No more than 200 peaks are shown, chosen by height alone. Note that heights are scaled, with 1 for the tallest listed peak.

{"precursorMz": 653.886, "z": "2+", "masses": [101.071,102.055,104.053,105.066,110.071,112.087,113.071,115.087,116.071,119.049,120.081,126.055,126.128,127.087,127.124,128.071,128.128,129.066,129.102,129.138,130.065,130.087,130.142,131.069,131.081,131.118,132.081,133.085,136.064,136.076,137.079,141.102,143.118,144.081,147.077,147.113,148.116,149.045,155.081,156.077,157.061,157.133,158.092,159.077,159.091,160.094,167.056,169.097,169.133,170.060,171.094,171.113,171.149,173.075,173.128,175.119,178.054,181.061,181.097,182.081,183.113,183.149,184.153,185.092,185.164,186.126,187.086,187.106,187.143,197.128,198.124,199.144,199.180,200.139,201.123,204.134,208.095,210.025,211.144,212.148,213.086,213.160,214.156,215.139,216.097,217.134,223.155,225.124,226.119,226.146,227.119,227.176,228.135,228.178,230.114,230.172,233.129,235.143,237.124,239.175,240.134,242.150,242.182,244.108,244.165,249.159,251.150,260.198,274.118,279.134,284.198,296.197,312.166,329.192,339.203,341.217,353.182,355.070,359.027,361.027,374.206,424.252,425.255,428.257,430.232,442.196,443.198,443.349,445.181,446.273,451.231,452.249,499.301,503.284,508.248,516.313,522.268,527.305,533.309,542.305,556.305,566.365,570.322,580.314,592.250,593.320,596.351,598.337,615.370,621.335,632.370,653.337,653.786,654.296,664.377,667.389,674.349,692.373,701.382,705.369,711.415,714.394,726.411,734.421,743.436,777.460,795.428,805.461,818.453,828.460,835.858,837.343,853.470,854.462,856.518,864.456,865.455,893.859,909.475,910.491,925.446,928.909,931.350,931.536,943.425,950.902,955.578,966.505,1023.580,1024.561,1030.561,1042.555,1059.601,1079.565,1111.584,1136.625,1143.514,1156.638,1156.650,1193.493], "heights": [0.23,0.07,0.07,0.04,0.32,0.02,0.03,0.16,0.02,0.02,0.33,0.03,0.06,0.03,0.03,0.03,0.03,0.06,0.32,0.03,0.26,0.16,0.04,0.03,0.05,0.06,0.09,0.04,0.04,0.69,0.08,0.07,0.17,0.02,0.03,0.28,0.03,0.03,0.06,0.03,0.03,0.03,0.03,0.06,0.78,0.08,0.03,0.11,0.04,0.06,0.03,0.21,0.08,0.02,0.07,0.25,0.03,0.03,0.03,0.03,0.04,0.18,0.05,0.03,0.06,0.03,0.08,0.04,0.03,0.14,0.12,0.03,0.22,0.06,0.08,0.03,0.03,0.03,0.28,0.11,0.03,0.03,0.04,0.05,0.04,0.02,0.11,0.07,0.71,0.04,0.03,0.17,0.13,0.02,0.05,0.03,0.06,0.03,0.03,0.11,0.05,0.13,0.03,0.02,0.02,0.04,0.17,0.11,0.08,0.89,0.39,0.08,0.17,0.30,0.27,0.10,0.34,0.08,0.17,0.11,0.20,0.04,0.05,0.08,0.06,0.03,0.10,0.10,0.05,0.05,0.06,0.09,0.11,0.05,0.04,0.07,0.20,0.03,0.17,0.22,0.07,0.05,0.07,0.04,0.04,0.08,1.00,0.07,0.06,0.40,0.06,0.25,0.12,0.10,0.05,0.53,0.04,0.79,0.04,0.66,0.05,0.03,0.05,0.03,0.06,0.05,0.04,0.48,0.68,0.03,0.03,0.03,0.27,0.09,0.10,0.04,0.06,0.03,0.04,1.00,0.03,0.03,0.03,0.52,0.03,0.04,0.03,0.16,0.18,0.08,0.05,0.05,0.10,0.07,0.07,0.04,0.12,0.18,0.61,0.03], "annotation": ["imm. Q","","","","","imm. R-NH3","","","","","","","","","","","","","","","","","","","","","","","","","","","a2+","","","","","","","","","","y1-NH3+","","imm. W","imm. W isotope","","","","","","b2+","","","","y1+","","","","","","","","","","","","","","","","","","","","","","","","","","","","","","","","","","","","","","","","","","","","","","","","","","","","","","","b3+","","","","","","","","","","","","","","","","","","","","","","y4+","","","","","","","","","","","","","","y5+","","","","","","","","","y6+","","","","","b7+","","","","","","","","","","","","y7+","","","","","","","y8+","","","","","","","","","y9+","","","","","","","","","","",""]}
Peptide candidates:
* GLLLGWAPPVQR [0.99]
Formula: C62H99N17O14 | Calculated monoisotopic mass: 1305.7557 Da | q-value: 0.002 | Neutral mass: 1305.757 Da

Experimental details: The enzyme used for digestion was trypsin. These are deconvoluted peaks, so an ion of higher charge, the precursor included, can appear at its 1+ m/z.